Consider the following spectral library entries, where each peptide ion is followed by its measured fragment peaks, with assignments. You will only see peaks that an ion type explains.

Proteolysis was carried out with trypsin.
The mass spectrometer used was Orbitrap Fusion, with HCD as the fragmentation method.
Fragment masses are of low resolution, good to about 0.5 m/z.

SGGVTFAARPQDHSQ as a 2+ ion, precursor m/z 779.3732
- (127.05 : 14) "b2-H2O"
- (147.15 : 12) "y1"
- (202.01 : 45) "b3"
- (234.12 : 32) "y2"
- (273.14 : 61) "a4"
- (301.11 : 29) "b4"
- (353.07 : 9) "y3-H2O"
- (371.14 : 34) "y3"
- (384.25 : 21) "b5-H2O"
- (402.15 : 24) "b5"
- (486.21 : 18) "y4"
- (521.30 : 10) "a6"
- (531.17 : 20) "b6-H2O"
- (629.37 : 56) "y11++"
- (663.01 : 65) "b13++"
- (770.26 : 100) "p-H2O++"
- (847.35 : 62) "b9"
- (848.35 : 19) "b9 M+1"
- (867.32 : 28) "y7"
- (868.42 : 13) "y7 M+1"
- (938.41 : 42) "y8"
- (939.39 : 23) "y8 M+1"
- (992.48 : 10) "y9-NH3"
- (1009.39 : 68) "y9"
- (1010.38 : 29) "y9 M+1"
- (1072.51 : 14) "b11"
- (1073.53 : 11) "b11 M+1"
- (1156.50 : 52) "y10"
- (1157.46 : 33) "y10 M+1"
- (1187.53 : 62) "b12"
- (1188.58 : 41) "b12 M+1"
- (1257.53 : 62) "y11"
- (1258.53 : 45) "y11 M+1"
- (1324.59 : 28) "b13"
- (1325.51 : 16) "b13 M+1"
Reliability: 99%